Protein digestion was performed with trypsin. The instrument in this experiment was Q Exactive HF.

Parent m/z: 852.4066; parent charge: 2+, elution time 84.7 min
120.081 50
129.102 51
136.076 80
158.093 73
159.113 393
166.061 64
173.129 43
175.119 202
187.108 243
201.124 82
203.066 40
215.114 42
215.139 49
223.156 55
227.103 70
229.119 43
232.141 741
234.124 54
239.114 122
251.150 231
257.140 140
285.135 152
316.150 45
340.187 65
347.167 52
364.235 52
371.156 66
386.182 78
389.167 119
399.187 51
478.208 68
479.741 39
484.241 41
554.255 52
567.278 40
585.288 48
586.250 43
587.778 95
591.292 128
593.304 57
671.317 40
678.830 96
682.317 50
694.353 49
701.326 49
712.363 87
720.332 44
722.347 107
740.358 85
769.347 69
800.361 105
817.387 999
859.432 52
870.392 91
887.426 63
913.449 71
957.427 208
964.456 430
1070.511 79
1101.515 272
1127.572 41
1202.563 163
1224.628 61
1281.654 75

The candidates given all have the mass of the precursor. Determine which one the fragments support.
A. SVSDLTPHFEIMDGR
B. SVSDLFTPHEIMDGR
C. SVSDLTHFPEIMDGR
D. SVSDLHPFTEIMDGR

SVSDLTHFPEIMDGR, listed as C.

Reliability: very strong, 99%
Ion assignments: 120.081 immonium F, 158.093 y1-NH3, 159.113 a2, 175.119 y1, 187.108 b2, 201.124 internal DL-CO, 203.066 internal SD, 215.114 y2-NH3, 215.139 internal LT, 227.103 internal PE, 229.119 internal DL, 232.141 y2, 239.114 internal TH, 257.140 internal HF-CO, 285.135 internal HF, 316.150 internal SDL, 340.187 internal PEI, 347.167 y3, 371.156 b4-H2O, 386.182 internal THF, 389.167 b4, 478.208 y4, 484.241 b5-H2O, 585.288 b6-H2O, 591.292 y5, 712.363 a7, 720.332 y6, 722.347 b7-H2O, 740.358 b7, 800.361 y7-NH3, 817.387 y7, 859.432 a8, 887.426 b8, 964.456 y8, 1101.515 y9, 1202.563 y10